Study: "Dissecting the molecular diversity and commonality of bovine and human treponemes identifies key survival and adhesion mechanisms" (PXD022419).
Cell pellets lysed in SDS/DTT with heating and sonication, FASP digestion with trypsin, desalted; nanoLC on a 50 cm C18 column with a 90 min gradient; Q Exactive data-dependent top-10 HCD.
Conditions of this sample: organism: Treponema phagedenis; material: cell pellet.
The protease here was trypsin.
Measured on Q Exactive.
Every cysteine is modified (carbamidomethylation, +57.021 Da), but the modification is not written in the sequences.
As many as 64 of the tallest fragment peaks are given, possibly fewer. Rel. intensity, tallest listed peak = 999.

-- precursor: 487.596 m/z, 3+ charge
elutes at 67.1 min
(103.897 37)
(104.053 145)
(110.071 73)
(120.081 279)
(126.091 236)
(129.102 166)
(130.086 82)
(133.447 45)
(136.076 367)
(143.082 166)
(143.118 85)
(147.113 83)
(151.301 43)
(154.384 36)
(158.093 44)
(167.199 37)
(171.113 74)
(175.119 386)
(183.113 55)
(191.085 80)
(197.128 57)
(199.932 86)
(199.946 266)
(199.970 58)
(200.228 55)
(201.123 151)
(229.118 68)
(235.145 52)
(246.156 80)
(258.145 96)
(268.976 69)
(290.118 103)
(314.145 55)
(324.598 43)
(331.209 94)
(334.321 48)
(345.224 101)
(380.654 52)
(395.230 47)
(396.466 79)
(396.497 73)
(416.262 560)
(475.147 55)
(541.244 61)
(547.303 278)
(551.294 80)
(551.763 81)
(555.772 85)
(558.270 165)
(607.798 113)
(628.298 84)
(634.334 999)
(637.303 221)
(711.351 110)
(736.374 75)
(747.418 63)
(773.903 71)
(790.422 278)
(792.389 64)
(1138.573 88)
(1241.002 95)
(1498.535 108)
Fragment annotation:
- 104.05: immonium M
- 143.12: a2+
- 158.09: y1-NH3+
- 171.11: b2+
- 175.12: y1+
- 246.16: y2+
- 290.12: int(SMA)
- 314.15: int(GANA)
- 345.22: y3+
- 416.26: y4+
- 541.24: b6-NH3+
- 547.30: y5+
- 558.27: b6+
- 634.33: y6+
- 711.35: b8-NH3+
- 790.42: y8+
Best match: LGANAMLGVSMAVAR (0.99)
Calculated monoisotopic mass: 1459.7639 Da | Explained intensity: 44% | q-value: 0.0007